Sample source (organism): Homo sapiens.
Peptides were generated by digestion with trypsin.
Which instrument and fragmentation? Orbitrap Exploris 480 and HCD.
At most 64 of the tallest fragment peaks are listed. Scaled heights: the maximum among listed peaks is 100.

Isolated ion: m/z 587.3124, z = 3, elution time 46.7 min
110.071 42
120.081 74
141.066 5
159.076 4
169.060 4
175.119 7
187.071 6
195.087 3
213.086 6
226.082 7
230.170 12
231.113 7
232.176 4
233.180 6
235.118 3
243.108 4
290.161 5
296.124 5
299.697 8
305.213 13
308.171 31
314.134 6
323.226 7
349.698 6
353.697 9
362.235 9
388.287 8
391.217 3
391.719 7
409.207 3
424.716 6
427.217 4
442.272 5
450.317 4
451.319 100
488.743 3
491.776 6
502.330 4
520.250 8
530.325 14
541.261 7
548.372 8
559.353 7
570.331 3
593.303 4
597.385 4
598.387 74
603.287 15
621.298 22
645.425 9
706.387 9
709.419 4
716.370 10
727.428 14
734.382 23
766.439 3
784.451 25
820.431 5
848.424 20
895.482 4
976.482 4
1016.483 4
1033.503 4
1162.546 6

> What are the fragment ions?
imm. H at 110.071, imm. F at 120.081, internal GE-CO at 159.076, internal GE-H2O at 169.060, internal GE at 187.071, internal GH at 195.087, internal PD at 213.086, internal HP at 235.118, internal NQ at 243.108, b3-H2O+ at 290.161, internal PDT-H2O at 296.124, y2++ at 299.697, intact tag at 305.213, b3+ at 308.171, internal PDT at 314.134, b8++ at 424.716, internal PDTL at 427.217, y1+ at 451.319, b9++ at 488.743, b5+ at 520.250, internal PDTLN at 541.261, a6+ at 593.303, y2+ at 598.387, b6-H2O+ at 603.287, b6+ at 621.298, a7+ at 706.387, y3-H2O+ at 709.419, b7-H2O+ at 716.370, y3+ at 727.428, b7+ at 734.382, y4-H2O+ at 766.439, y4+ at 784.451, a8+ at 820.431, b8+ at 848.424, y5-NH3+ at 895.482, b9+ at 976.482, b10-NH3+ at 1016.483, b10+ at 1033.503, b11+ at 1162.546

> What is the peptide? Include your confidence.
LGHPDTLNQGEFK[TMTpro]
Confidence in the match: 99%

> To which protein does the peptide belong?
Protein S100-A9 (S100A9, P06702), residues 26 to 38.

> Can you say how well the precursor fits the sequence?
The error is -4.1 ppm, given a calculated m/z of 587.3148.

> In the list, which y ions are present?
y1, y2, y3 and y4.